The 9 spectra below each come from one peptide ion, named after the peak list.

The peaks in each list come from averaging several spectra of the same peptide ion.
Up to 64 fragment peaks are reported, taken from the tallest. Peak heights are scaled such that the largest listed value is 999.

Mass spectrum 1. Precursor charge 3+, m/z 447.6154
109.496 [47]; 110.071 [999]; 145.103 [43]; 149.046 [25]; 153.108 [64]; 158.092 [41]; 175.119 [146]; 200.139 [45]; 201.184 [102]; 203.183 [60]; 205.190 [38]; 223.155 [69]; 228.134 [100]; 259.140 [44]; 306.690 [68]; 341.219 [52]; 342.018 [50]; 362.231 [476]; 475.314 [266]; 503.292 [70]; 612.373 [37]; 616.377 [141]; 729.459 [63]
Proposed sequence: (+304.21)-GIHIINLTR - 99%
Labelled peaks:
109.496 [47] <unknown>; 110.071 [999] <imm H>; 145.103 [43] <unknown>; 149.046 [25] <unknown>; 153.108 [64] <unknown>; 158.092 [41] <y1-17>; 175.119 [146] <y1>; 200.139 [45] <internal-IN-28>; 201.184 [102] <unknown>; 203.183 [60] <unknown>; 205.190 [38] <unknown>; 223.155 [69] <unknown>; 228.134 [100] <internal-IN>; 259.140 [44] <y2-17>; 306.690 [68] <b3(2+)>; 341.219 [52] <internal-IIN>; 342.018 [50] <unknown>; 362.231 [476] <b1>; 475.314 [266] <b2>; 503.292 [70] <y4>; 612.373 [37] <b3>; 616.377 [141] <y5>; 729.459 [63] <y6>

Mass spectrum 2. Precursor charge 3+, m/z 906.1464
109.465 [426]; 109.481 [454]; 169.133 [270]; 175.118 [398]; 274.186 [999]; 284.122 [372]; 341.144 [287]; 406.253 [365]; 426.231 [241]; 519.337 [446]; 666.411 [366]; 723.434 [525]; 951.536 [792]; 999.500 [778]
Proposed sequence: (+304.21)-TLFGIDIEPADGLAPVWNNDVR - 90%
Labelled peaks:
109.465 [426] <unknown>; 109.481 [454] <unknown>; 169.133 [270] <unknown>; 175.118 [398] <y1>; 274.186 [999] <y2>; 284.122 [372] <internal-PAD>; 341.144 [287] <internal-PADG>; 406.253 [365] <b1>; 426.231 [241] <unknown>; 519.337 [446] <b2>; 666.411 [366] <b3>; 723.434 [525] <b4>; 951.536 [792] <b6>; 999.500 [778] <y8>

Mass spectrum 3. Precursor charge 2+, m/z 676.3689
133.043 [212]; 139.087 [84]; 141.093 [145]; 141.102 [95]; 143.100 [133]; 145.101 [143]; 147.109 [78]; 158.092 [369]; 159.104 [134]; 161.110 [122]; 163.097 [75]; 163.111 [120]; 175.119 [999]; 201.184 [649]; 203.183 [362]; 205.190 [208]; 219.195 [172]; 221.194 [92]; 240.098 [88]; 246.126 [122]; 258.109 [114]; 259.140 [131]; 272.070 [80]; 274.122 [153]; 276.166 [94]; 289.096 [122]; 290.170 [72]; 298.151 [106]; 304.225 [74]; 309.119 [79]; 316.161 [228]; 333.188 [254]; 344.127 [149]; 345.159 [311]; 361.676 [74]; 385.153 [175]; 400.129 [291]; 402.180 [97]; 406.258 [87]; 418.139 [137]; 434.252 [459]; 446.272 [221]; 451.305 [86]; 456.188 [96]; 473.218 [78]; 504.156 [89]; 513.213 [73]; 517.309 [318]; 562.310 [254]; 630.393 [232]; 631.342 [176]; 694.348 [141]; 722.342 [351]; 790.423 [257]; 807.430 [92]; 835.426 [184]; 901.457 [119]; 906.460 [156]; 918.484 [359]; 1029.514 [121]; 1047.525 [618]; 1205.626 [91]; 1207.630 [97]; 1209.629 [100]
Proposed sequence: (+304.21)-EQC(+57.02)LALGTR - 99%
Labelled peaks:
133.043 [212] <imm C(cam)>; 139.087 [84] <unknown>; 141.093 [145] <unknown>; 141.102 [95] <unknown>; 143.100 [133] <unknown>; 145.101 [143] <unknown>; 147.109 [78] <unknown>; 158.092 [369] <y1-17>; 159.104 [134] <unknown>; 161.110 [122] <unknown>; 163.097 [75] <unknown>; 163.111 [120] <unknown>; 175.119 [999] <y1>; 201.184 [649] <unknown>; 203.183 [362] <unknown>; 205.190 [208] <unknown>; 219.195 [172] <unknown>; 221.194 [92] <unknown>; 240.098 [88] <unknown>; 246.126 [122] <internal-C(+57.02)L-28>; 258.109 [114] <unknown>; 259.140 [131] <y2-17>; 272.070 [80] <unknown>; 274.122 [153] <internal-C(+57.02)L>; 276.166 [94] <y2>; 289.096 [122] <internal-QC(+57.02)>; 290.170 [72] <unknown>; 298.151 [106] <unknown>; 304.225 [74] <unknown>; 309.119 [79] <unknown>; 316.161 [228] <y3-17>; 333.188 [254] <y3>; 344.127 [149] <unknown>; 345.159 [311] <internal-C(+57.02)LA>; 361.676 [74] <unknown>; 385.153 [175] <unknown>; 400.129 [291] <unknown>; 402.180 [97] <internal-QC(+57.02)L>; 406.258 [87] <a1>; 418.139 [137] <unknown>; 434.252 [459] <b1>; 446.272 [221] <y4>; 451.305 [86] <unknown>; 456.188 [96] <unknown>; 473.218 [78] <internal-QC(+57.02)LA>; 504.156 [89] <unknown>; 513.213 [73] <unknown>; 517.309 [318] <y5>; 562.310 [254] <b2>; 630.393 [232] <y6>; 631.342 [176] <unknown>; 694.348 [141] <a3>; 722.342 [351] <b3>; 790.423 [257] <y7>; 807.430 [92] <a4>; 835.426 [184] <b4>; 901.457 [119] <y8-17>; 906.460 [156] <b5>; 918.484 [359] <y8>; 1029.514 [121] <unknown>; 1047.525 [618] <unknown>; 1205.626 [91] <unknown>; 1207.630 [97] <unknown>; 1209.629 [100] <unknown>

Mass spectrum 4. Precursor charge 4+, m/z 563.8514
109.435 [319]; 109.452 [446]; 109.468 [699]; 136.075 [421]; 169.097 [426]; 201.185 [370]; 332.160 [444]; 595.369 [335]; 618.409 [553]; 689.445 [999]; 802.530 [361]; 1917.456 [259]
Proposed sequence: (+304.21)-TLVAILPAYLNALSGK(+304.21) - 90%
Labelled peaks:
109.435 [319] <unknown>; 109.452 [446] <unknown>; 109.468 [699] <unknown>; 136.075 [421] <imm Y>; 169.097 [426] <internal-PA>; 201.185 [370] <unknown>; 332.160 [444] <internal-PAY>; 595.369 [335] <y3>; 618.409 [553] <b3>; 689.445 [999] <b4>; 802.530 [361] <b5>; 1917.456 [259] <unknown>

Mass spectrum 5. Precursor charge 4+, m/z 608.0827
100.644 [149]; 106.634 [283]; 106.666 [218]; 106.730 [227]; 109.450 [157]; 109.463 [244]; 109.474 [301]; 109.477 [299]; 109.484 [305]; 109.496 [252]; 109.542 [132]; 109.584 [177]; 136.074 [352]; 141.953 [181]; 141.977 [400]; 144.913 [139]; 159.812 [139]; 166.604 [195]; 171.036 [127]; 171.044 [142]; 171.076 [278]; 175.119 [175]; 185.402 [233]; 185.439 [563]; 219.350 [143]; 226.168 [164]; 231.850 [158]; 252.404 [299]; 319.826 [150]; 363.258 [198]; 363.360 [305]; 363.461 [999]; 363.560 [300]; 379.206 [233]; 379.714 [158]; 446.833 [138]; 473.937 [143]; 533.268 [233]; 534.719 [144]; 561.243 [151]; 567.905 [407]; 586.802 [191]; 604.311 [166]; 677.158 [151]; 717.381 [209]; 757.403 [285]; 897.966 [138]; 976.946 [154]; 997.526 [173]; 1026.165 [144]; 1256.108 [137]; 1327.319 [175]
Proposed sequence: (+304.21)-HLSDPFGNNLLTVIAGTAER - 90%
Labelled peaks:
100.644 [149] <unknown>; 106.634 [283] <unknown>; 106.666 [218] <unknown>; 106.730 [227] <unknown>; 109.450 [157] <unknown>; 109.463 [244] <unknown>; 109.474 [301] <unknown>; 109.477 [299] <unknown>; 109.484 [305] <unknown>; 109.496 [252] <unknown>; 109.542 [132] <unknown>; 109.584 [177] <unknown>; 136.074 [352] <unknown>; 141.953 [181] <unknown>; 141.977 [400] <unknown>; 144.913 [139] <unknown>; 159.812 [139] <unknown>; 166.604 [195] <unknown>; 171.036 [127] <unknown>; 171.044 [142] <unknown>; 171.076 [278] <unknown>; 175.119 [175] <y1>; 185.402 [233] <unknown>; 185.439 [563] <unknown>; 219.350 [143] <unknown>; 226.168 [164] <unknown>; 231.850 [158] <unknown>; 252.404 [299] <unknown>; 319.826 [150] <unknown>; 363.258 [198] <unknown>; 363.360 [305] <unknown>; 363.461 [999] <unknown>; 363.560 [300] <unknown>; 379.206 [233] <b4(2+)>; 379.714 [158] <b4(2+) iso1>; 446.833 [138] <unknown>; 473.937 [143] <unknown>; 533.268 [233] <y5>; 534.719 [144] <unknown>; 561.243 [151] <unknown>; 567.905 [407] <unknown>; 586.802 [191] <b8(2+)>; 604.311 [166] <y6>; 677.158 [151] <unknown>; 717.381 [209] <y7>; 757.403 [285] <b4>; 897.966 [138] <unknown>; 976.946 [154] <unknown>; 997.526 [173] <unknown>; 1026.165 [144] <unknown>; 1256.108 [137] <unknown>; 1327.319 [175] <unknown>

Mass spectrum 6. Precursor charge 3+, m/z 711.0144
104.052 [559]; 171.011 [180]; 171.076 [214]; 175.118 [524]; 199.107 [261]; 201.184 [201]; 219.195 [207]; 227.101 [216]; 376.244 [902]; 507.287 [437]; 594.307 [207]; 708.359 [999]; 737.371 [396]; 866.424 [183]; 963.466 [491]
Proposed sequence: (+304.21)-AMSNIESMPEGFNMLR - 99%
Labelled peaks:
104.052 [559] <imm M>; 171.011 [180] <unknown>; 171.076 [214] <unknown>; 175.118 [524] <y1>; 199.107 [261] <internal-PE-28>; 201.184 [201] <unknown>; 219.195 [207] <unknown>; 227.101 [216] <internal-PE>; 376.244 [902] <b1>; 507.287 [437] <b2>; 594.307 [207] <unknown>; 708.359 [999] <b4>; 737.371 [396] <y6>; 866.424 [183] <y7>; 963.466 [491] <y8>

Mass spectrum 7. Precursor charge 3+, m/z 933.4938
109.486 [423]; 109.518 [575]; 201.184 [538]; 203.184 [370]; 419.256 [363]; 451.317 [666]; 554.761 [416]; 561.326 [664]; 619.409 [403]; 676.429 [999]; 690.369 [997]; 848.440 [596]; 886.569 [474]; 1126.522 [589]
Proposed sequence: (+304.21)-NAAEGTYDAVIVDSSDPIGPAK(+304.21) - 90%
Labelled peaks:
109.486 [423] <unknown>; 109.518 [575] <unknown>; 201.184 [538] <unknown>; 203.184 [370] <unknown>; 419.256 [363] <b1>; 451.317 [666] <y1>; 554.761 [416] <unknown>; 561.326 [664] <b3>; 619.409 [403] <y3>; 676.429 [999] <y4>; 690.369 [997] <b4>; 848.440 [596] <b6>; 886.569 [474] <y6>; 1126.522 [589] <b8>

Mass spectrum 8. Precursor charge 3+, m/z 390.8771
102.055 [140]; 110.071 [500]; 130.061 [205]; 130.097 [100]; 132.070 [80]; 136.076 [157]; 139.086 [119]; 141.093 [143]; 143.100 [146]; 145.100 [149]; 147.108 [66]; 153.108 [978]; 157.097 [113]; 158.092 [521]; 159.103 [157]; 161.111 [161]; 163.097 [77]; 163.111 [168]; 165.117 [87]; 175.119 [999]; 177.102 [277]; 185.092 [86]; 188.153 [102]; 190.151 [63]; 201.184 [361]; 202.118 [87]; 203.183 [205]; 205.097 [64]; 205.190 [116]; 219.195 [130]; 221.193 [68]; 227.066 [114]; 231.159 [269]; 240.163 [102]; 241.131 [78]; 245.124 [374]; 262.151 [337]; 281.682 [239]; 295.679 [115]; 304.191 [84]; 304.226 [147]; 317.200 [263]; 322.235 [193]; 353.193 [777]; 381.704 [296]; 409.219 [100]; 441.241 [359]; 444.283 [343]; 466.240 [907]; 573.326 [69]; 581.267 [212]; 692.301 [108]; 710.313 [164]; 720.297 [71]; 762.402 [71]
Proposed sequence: (+304.21)-REDGFSR - 99%
Labelled peaks:
102.055 [140] <imm E>; 110.071 [500] <unknown>; 130.061 [205] <unknown>; 130.097 [100] <unknown>; 132.070 [80] <unknown>; 136.076 [157] <unknown>; 139.086 [119] <unknown>; 141.093 [143] <unknown>; 143.100 [146] <unknown>; 145.100 [149] <unknown>; 147.108 [66] <unknown>; 153.108 [978] <unknown>; 157.097 [113] <unknown>; 158.092 [521] <y1-17>; 159.103 [157] <unknown>; 161.111 [161] <unknown>; 163.097 [77] <unknown>; 163.111 [168] <unknown>; 165.117 [87] <unknown>; 175.119 [999] <y1>; 177.102 [277] <internal-GF-28>; 185.092 [86] <unknown>; 188.153 [102] <unknown>; 190.151 [63] <unknown>; 201.184 [361] <unknown>; 202.118 [87] <unknown>; 203.183 [205] <unknown>; 205.097 [64] <internal-GF>; 205.190 [116] <unknown>; 219.195 [130] <unknown>; 221.193 [68] <unknown>; 227.066 [114] <unknown>; 231.159 [269] <b1(2+)>; 240.163 [102] <unknown>; 241.131 [78] <unknown>; 245.124 [374] <y2-17>; 262.151 [337] <y2>; 281.682 [239] <unknown>; 295.679 [115] <b2(2+)>; 304.191 [84] <unknown>; 304.226 [147] <unknown>; 317.200 [263] <unknown>; 322.235 [193] <unknown>; 353.193 [777] <b3(2+)>; 381.704 [296] <b4(2+)>; 409.219 [100] <y3>; 441.241 [359] <unknown>; 444.283 [343] <unknown>; 466.240 [907] <y4>; 573.326 [69] <b2-17>; 581.267 [212] <y5>; 692.301 [108] <y6-18>; 710.313 [164] <y6>; 720.297 [71] <unknown>; 762.402 [71] <b4>

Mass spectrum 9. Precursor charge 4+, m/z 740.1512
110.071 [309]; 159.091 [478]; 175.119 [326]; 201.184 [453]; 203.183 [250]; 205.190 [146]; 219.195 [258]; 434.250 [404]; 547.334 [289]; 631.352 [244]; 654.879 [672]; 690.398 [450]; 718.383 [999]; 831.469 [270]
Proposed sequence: (+304.21)-ELVK(+304.21)DDAWLDGEFISTVQQR - 90%
Labelled peaks:
110.071 [309] <unknown>; 159.091 [478] <imm W>; 175.119 [326] <y1>; 201.184 [453] <unknown>; 203.183 [250] <unknown>; 205.190 [146] <unknown>; 219.195 [258] <unknown>; 434.250 [404] <b1>; 547.334 [289] <b2>; 631.352 [244] <y5>; 654.879 [672] <b6(2+)>; 690.398 [450] <b7(2+)>; 718.383 [999] <y6>; 831.469 [270] <y7>

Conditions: The sample was obtained from Arabidopsis thaliana. Tandem mass spectra were obtained by HCD.